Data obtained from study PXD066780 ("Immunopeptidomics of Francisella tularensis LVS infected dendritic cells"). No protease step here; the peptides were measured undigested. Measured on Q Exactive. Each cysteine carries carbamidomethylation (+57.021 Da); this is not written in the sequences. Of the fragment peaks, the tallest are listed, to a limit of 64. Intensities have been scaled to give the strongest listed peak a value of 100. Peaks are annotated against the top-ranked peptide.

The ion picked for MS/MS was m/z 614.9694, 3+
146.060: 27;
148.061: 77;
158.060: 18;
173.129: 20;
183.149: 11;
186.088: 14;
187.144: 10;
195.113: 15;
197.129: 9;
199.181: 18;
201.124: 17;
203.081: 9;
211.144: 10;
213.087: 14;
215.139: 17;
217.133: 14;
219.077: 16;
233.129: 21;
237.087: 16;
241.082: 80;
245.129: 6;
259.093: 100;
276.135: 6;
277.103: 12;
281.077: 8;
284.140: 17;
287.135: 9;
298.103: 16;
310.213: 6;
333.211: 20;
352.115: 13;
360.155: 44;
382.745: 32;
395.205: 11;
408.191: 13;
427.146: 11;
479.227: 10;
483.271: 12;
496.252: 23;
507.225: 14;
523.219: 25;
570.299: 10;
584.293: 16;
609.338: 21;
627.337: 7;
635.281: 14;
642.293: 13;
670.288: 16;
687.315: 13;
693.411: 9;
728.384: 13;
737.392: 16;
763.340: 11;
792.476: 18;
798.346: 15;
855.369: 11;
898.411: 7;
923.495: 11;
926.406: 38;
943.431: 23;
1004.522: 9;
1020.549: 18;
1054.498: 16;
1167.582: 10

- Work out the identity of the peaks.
  259.093 → y2-H2O
148.061 → y1
360.155 → int(PFD)
926.406 → b8
523.219 → b4
233.129 → a2
1054.498 → b9
584.293 → b10(2+)
670.288 → b5
798.346 → b6
507.225 → int(PFDF)
635.281 → int(PFDFQ)
408.191 → b3
642.293 → a5
277.103 → y2
855.369 → b7
1167.582 → b10
287.135 → int(TGQ)
898.411 → a8

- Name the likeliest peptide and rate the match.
  YPFDFQGAKIITGQEE (fairly high, 95%)

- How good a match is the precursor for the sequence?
  Calculated m/z 614.9685 implies an error of +1.5 ppm.